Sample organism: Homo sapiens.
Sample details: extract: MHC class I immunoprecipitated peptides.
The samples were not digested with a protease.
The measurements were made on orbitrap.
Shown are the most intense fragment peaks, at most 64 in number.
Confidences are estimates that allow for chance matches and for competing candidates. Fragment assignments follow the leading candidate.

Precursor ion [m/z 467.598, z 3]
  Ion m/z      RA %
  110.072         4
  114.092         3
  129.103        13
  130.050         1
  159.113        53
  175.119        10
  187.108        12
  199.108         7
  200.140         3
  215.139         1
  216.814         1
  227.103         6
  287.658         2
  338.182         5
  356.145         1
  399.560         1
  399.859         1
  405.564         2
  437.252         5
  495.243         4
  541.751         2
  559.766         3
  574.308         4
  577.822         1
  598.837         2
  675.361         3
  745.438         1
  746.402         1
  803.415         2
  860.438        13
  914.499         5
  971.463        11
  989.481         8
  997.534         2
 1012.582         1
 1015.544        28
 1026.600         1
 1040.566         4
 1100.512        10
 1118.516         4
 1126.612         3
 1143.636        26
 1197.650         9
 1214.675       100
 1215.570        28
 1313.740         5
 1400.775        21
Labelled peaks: y1 (175.119); y7 (914.499); y8 (1015.544); y9 (1143.636); y10 (1214.675); y10(3+) (405.564); y11 (1313.740); b2 (187.108); y8-H2O (997.534); y9-NH3 (1126.612); y10-NH3 (1197.650); y10-H2O(2+) (598.837); a2 (159.113); p (1400.775); internal AK (200.140); internal TL (215.139); imm. H (110.072)
Putative IDs:
1) SVAKTLGREFHR [99%]
Chemical formula: C61H101N21O17
Theoretical neutral mass: 1399.7684 Da
Explained intensity: 66%
Bond coverage: 6 of 11
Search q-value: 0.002
From protein: Lon protease homolog 2, peroxisomal (LONP2, Q86WA8)
Protein positions: 387-398
Measured neutral mass: 1399.772 Da
Order taken from the database: L6-H11